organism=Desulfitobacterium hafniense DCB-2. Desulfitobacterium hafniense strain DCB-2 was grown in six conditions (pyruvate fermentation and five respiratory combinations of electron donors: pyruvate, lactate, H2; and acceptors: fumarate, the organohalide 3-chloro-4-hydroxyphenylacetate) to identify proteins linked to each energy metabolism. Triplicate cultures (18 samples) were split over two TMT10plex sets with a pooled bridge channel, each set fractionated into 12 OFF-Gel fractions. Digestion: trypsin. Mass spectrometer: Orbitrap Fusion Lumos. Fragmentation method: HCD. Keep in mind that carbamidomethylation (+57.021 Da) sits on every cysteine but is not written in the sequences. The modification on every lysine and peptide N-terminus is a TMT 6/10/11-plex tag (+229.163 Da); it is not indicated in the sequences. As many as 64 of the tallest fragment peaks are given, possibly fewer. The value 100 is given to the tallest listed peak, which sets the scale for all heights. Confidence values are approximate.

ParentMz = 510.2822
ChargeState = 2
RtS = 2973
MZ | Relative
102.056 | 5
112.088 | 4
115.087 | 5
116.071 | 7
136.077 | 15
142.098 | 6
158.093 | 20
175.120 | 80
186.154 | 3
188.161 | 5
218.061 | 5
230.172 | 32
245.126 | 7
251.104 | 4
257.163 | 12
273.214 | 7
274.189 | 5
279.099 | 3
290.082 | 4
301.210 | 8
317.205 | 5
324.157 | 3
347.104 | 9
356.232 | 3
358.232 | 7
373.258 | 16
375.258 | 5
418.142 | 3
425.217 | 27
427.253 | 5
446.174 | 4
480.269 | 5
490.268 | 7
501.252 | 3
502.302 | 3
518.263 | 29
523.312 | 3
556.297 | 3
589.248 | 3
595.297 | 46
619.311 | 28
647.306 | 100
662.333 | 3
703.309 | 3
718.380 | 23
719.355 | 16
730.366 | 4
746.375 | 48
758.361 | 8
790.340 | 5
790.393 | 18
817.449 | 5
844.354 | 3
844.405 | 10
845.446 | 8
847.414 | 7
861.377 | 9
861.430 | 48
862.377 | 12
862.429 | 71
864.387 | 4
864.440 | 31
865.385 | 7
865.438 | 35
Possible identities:
#1 AGCEVVR: very strong
Elemental formula: C39[13C]4H75N12[15N]O13S | Share of listed intensity explained: 53% | Cleavages seen: 6 of 6 | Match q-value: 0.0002 | From protein: 4-hydroxy-3-methylbut-2-en-1-yl diphosphate synthase (flavodoxin) (ispG, B8FR29) | Protein's organism: Desulfitobacterium hafniense | Order taken from the database: none
Ions assigned: y1 at 175.120, y2 at 274.189, y3 at 373.258, y4 at 502.302, y5 at 662.333, y6 at 719.355, b1 at 301.210, b2 at 358.232, b3 at 518.263, b4 at 647.306, b5 at 746.375, b6 at 845.446, y1-NH3 at 158.093, y2-NH3 at 257.163, y3-NH3 at 356.232, a1 at 273.214, a3 at 490.268, a4 at 619.311, a5 at 718.380, a6 at 817.449, GC internal at 218.061, CE internal at 290.082, GCE internal at 347.104, GCEV internal at 446.174, imm(E) at 102.056, imm(R-NH3) at 112.088, whole tag at 230.172